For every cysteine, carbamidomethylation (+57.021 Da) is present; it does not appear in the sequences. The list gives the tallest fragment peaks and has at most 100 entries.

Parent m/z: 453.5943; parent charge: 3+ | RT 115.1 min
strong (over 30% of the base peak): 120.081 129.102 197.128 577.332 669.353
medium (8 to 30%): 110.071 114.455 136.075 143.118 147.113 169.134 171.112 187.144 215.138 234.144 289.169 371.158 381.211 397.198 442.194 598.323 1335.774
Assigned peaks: 120.081 immonium F | 129.102 y1-H2O | 147.113 y1 | 169.134 int. VP-CO | 197.128 int. VP | 234.144 y2 | 289.169 y5^2 | 381.211 y3 | 442.194 int. PGTDA | 577.332 y5 | 598.323 b6 | 669.353 b7
Top candidate: KVPGTDAIPVFSK, probability 99%
Calculated monoisotopic mass: 1357.7606 Da
Mass error: +0.4 ppm
Matched intensity: 76%
Bonds covered: 6 of 12
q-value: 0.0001
Protein match: Peroxisomal membrane protein (THAPSDRAFT_35180, B8C443)
Residues: 30-42
Precursor neutral mass: 1357.761 Da
Order not shown by the fragments: K1-D6, P9-V10

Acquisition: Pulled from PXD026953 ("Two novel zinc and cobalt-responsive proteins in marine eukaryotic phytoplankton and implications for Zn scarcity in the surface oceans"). Experimental condition: organism: Thalassiosira pseudonana; strain: CCMP1335; material: whole cells; treatment: zinc added (no cobalt); time: log phase; medium: EDTA-buffered trace metal seawater medium. The digest was prepared with trypsin. Recorded on Q Exactive.